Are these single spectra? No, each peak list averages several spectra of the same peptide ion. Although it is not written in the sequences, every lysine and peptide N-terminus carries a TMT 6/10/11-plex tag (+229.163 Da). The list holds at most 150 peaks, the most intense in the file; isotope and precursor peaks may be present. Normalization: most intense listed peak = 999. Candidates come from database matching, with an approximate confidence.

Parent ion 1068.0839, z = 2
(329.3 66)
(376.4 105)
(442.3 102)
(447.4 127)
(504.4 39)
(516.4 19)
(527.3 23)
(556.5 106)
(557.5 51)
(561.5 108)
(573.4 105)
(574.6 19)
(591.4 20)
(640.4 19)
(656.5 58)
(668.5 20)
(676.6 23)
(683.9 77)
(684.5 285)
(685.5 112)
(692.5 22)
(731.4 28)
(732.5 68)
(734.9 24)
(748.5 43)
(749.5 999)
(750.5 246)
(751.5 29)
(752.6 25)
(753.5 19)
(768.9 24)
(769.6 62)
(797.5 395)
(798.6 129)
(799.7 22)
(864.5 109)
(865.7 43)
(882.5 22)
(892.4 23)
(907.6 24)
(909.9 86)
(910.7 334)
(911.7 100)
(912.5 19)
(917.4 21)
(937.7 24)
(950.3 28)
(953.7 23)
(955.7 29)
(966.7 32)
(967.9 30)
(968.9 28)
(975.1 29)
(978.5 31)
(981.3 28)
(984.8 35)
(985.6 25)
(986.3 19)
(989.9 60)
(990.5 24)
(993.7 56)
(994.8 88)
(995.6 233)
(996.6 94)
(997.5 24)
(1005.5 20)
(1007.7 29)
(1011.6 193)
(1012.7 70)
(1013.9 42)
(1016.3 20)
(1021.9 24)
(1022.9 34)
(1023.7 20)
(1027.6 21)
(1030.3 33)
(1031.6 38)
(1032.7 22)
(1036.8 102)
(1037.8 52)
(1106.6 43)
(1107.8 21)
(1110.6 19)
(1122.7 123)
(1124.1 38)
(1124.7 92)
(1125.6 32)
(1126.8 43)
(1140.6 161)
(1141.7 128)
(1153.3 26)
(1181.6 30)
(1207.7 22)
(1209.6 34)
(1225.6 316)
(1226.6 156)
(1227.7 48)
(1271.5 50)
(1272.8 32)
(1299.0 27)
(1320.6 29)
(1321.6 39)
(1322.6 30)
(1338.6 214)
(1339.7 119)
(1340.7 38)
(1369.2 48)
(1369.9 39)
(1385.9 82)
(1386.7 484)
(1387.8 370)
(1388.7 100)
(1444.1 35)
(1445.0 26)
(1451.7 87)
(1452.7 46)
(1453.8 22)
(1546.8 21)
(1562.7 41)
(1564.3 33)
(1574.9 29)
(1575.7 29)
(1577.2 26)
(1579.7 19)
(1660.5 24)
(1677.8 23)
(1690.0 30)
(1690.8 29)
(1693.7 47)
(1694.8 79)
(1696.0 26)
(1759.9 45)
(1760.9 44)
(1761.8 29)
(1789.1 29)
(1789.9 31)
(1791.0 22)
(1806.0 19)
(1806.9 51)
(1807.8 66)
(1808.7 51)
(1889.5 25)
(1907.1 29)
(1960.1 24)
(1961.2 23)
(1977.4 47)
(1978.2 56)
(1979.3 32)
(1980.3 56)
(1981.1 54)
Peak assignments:
- y1, 376.4
- y2, 447.4
- y3, 561.5
- y4, 692.5
- y5, 749.5
- y6, 864.5
- y7, 995.6
- y8, 1124.7
- y9, 1225.6
- y10, 1338.6
- y11, 1451.7
- y14, 1806.9
- b1, 329.3
- b2, 442.3
- b3, 556.5
- b4, 684.5
- b5, 797.5
- b6, 910.7
- b7, 1011.6
- b8, 1140.6
- b10, 1386.7
- b12, 1574.9
- b14, 1759.9
- y5-NH3, 732.5
- y7-NH3, 978.5
- y8-H2O, 1106.6
- b7-H2O, 993.7
- b7-NH3, 994.8
- b8-H2O, 1122.7
- b10-NH3, 1369.9
- a4, 656.5
- a5, 769.6
- b3 13C, 557.5
- b4 13C, 685.5
- y5 13C, 750.5
- b5 13C, 798.6
- y6 13C, 865.7
- b6 13C, 911.7
- y7 13C, 996.6
- b7 13C, 1012.7
- y8 13C, 1125.6
- b8 13C, 1141.7
- y9 13C, 1226.6
- y10 13C, 1339.7
- b10 13C, 1387.8
- y11 13C, 1452.7
- b12 13C, 1575.7
- b14 13C, 1760.9
- y14 13C, 1807.8
Best hit: VLNQLLTEMDGMNAK - 0.99
Modifications: only the fixed ones | Chemical formula: C86[13C]8H161N21[15N]2O28S2 | Calculated mass: 2134.1532 Da | Order not fixed by the main ion series: none

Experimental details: Source organism: Zea mays. Fragmentation = CID. Expect fragment mass errors of up to 0.5 m/z.